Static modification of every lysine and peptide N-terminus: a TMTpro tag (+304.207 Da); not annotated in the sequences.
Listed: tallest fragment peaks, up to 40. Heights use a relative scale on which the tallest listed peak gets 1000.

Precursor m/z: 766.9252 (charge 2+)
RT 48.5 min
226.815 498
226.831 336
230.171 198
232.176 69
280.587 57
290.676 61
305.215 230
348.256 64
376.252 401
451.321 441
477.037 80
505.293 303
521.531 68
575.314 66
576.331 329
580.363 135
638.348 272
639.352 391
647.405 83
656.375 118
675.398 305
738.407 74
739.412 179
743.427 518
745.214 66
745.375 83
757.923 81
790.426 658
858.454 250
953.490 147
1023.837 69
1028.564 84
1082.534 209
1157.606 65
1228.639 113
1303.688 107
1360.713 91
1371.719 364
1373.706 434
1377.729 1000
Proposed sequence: AEAVDYQ[+0.9840]K
Conf.: 0.99
PTMs: deamidation on Q7
Elemental formula: C56[13C]14H111N11[15N]4O22
Calculated monoisotopic mass: 1531.8379 Da
Mass error: -1.4 ppm
Cleavages seen: 7 of 7
Assigned peaks:
intact tag: 305.215
a1: 348.256
b1: 376.252
y1: 451.321
b2: 505.293
b3: 576.331
y2: 580.363
a4: 647.405
b4: 675.398
y3: 743.427
precursor-H2O++: 757.923
b5: 790.426
y4: 858.454
b6: 953.490
y6: 1028.564
b7: 1082.534
y7: 1157.606

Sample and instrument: The digest was prepared with trypsin. MS/MS acquired on Orbitrap Fusion Lumos.